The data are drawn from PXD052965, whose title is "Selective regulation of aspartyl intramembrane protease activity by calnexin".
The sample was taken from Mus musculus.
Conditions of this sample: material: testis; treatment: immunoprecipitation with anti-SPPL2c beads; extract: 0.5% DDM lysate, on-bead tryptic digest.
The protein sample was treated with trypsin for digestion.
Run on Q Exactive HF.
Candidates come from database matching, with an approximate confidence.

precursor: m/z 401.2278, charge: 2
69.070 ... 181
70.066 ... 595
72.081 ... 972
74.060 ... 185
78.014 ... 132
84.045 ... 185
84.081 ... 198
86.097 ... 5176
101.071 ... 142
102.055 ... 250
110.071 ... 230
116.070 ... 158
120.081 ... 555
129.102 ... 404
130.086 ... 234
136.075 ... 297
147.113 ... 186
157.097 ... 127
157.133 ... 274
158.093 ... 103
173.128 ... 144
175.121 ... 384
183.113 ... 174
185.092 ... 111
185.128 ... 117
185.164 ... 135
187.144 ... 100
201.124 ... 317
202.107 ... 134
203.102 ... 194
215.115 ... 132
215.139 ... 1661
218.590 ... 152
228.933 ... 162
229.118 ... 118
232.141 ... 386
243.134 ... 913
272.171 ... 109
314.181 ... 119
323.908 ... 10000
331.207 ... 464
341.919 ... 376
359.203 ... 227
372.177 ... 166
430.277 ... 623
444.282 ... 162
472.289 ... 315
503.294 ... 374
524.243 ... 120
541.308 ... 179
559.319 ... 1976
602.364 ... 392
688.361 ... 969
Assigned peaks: y1 = 175.121 | y2 = 232.141 | y3 = 331.207 | y4 = 430.277 | y5 = 559.319 | y6 = 688.361 | b2 = 243.134 | b3 = 372.177 | y1-NH3 = 158.093 | y2-NH3 = 215.115 | y3-NH3 = 314.181 | y5-H2O = 541.308 | a2 = 215.139 | internal VG-CO = 129.102 | internal VG = 157.097 | internal EV-CO = 201.124 | internal EV = 229.118 | immonium V = 72.081 | immonium E-H2O = 84.045 | immonium L/I = 86.097 | immonium E = 102.055
First choice: IEEVVGR [95%]
Modifications: none
Molecular formula: C34H60N10O12
Bond coverage: 6 of 6
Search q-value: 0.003
Species: Mus musculus
Neutral mass: 800.441 Da
Cleavage: one end was not made by the enzyme